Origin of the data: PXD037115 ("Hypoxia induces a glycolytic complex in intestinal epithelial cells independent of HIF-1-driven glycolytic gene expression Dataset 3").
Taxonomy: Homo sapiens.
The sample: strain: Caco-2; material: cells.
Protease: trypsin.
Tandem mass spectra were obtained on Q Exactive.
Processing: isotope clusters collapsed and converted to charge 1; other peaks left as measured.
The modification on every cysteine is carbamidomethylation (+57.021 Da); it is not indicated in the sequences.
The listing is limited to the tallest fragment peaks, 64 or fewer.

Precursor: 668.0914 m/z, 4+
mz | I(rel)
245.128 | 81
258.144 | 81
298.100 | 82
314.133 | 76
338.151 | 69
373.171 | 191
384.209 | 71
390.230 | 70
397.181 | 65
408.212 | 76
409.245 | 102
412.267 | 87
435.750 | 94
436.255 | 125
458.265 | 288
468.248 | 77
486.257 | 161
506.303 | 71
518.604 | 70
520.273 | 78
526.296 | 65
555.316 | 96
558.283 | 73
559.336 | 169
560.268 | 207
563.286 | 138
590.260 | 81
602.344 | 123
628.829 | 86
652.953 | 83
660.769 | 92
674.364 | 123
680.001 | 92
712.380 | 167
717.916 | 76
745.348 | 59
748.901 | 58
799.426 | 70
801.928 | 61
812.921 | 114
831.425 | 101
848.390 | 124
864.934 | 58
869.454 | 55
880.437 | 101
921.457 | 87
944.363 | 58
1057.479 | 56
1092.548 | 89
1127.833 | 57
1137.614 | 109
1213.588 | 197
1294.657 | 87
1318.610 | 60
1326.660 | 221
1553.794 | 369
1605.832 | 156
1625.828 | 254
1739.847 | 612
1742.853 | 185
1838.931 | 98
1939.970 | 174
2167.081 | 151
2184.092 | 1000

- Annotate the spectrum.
  245.128 internal-PF, 373.171 b4, 412.267 y3, 458.265 a5, 468.248 b5-18, 486.257 b5, 518.604 y13^3+, 559.336 y4, 674.364 y5, 712.380 b7-18, 748.901 y12^2+, 812.921 y14^2+, 831.425 b8, 1092.548 y19^2+, 1213.588 y9, 1326.660 y10, 1553.794 y13, 1739.847 y15, 1838.931 y16, 1939.970 y17, 2167.081 y19-17, 2184.092 y19

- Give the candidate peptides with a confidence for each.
  SLDGIPFTVDAGGLIHCIEDFHKK
Confidence in the match: high, 99%

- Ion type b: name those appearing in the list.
  b4, b5 and b8.